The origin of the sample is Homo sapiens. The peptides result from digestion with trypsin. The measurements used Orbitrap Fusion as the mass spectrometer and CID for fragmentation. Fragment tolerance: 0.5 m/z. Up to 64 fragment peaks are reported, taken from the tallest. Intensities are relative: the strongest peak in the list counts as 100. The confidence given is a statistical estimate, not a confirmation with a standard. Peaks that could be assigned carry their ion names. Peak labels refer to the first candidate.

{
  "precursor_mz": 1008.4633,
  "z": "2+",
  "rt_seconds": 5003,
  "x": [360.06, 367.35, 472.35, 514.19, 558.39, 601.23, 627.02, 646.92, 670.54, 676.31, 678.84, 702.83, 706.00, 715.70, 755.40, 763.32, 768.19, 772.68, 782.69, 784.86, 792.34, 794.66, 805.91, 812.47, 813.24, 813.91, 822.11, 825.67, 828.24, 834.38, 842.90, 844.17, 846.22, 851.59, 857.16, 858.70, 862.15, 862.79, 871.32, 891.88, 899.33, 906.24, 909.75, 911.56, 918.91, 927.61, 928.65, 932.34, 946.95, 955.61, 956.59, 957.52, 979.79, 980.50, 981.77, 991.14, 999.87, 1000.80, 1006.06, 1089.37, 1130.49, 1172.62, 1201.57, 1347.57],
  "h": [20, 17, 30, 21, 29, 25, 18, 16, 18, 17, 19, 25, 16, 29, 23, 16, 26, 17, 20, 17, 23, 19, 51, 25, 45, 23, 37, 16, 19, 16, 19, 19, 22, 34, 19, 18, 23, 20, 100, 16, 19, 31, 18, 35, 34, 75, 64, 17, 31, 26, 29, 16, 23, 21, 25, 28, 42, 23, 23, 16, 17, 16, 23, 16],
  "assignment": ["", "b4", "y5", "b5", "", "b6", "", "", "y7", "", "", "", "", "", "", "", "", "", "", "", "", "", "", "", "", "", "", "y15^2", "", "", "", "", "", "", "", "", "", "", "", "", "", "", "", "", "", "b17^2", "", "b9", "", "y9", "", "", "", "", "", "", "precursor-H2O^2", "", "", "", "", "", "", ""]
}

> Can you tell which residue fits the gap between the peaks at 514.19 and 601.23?
It works out to 87.04, which fits serine (S) (residue mass 87.03).

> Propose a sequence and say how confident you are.
GPPDFSSDEEREPTPVLGS (prob. 98%)

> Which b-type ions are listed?
b4, b5, b6, b9 and b17.